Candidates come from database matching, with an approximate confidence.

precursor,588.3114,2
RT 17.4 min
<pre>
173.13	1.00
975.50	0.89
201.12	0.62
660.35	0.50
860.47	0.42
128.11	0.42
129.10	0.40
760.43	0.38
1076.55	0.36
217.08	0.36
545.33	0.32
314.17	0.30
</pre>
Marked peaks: {"545.33": "y5", "660.35": "y6", "860.47": "y8", "975.50": "y9", "1076.55": "y10", "201.12": "b2", "129.10": "y1-H2O", "173.13": "a2", "217.08": "int(TD)"}
Assignment: VTDTVDEVVAK
Probability: 99%
PTMs: none
Error: +0.1 ppm
Matched intensity: 82%
Bonds covered: 5 of 10
Measured neutral mass: 1174.608 Da
Order not fixed by the main ion series: T4-V5, E7-K11

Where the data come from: The sample: material: biological traces on historical clothing; extract: SDS-PAGE single band, trypsin digest. Peptides were generated by digestion with trypsin. Source instrument: Orbitrap Astral.